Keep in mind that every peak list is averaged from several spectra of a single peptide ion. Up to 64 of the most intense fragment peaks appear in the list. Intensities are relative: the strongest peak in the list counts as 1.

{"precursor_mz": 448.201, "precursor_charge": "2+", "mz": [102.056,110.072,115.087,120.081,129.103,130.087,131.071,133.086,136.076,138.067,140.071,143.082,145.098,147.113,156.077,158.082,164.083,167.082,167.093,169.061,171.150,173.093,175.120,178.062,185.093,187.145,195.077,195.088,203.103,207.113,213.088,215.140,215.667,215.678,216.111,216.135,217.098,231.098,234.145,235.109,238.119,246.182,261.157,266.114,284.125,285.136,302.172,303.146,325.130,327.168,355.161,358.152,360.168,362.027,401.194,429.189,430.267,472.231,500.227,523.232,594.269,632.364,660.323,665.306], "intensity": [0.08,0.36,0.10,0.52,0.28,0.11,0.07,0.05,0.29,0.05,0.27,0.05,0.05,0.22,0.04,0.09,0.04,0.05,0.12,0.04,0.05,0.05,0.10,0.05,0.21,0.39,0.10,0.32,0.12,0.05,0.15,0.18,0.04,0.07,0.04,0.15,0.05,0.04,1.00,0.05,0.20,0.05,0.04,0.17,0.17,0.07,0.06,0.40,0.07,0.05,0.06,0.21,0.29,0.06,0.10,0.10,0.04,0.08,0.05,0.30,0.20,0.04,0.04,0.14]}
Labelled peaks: 303.146 -> y2 | 360.168 -> y3 | 523.232 -> y4 | 594.269 -> y5 | 665.306 -> y6 | 231.098 -> b2 | 285.136 -> y2-H2O | 213.088 -> b2-H2O | 284.125 -> b3-H2O | 355.161 -> b4-H2O | 102.056 -> a1 | 203.103 -> a2 | 358.152 -> int(YGH) | 429.189 -> int(AYGH) | 110.072 -> immonium H | 120.081 -> immonium F | 136.076 -> immonium Y
Candidates, best first: {"ETAAYGHF": "99%"}
Mods: none | Chemical formula: C41H54N10O13 | Calculated mass: 894.3872 Da | Protein's organism: Escherichia coli

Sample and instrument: Species sampled: Escherichia coli. Frag. method: HCD.